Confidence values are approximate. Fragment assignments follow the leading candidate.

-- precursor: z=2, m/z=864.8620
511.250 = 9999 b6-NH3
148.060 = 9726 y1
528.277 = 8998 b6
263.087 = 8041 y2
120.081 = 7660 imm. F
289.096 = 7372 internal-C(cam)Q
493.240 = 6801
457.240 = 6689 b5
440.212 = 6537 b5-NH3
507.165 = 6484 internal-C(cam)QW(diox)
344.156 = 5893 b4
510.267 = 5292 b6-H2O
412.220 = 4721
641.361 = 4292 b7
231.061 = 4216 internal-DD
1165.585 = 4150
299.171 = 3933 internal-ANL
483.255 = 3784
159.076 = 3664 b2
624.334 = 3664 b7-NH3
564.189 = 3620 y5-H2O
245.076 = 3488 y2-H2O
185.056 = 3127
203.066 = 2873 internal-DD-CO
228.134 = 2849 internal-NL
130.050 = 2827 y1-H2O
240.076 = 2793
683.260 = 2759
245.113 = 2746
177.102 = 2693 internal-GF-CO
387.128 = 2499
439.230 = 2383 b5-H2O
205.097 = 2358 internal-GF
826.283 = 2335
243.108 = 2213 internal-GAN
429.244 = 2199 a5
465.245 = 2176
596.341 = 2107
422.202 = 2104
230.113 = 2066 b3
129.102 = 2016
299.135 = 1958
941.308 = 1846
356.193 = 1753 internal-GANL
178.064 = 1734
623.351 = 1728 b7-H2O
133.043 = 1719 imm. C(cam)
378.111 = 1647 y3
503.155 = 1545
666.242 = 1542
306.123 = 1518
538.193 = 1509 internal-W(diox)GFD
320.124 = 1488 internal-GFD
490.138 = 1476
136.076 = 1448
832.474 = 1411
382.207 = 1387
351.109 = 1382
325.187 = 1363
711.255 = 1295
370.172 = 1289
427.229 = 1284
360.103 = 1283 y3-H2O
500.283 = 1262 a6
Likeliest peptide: TGANLAIC(cam)QW(diox)GFDDE
Estimated probability: 0.85
Competing matches: another sequence or form (0.15)
Modifications: carbamidomethylation on C8 and dioxidation on W10; Molecular formula: C73H105N19O28S; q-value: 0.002; Species: Homo sapiens; Measured neutral mass: 1727.709 Da; Residues whose order the peaks leave open: T1-G2, C8-F12

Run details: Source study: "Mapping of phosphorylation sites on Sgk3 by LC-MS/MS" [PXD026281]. Species of origin: Homo sapiens. Conditions of this sample: strain: HEK 293T cells (expression host); material: purified recombinant Sgk3 protein; extract: GluC digest. Digestion: Glu-C. Spectra were acquired on Q Exactive. Fragment peaks have been charge-reduced to 1+ wherever their charge could be determined.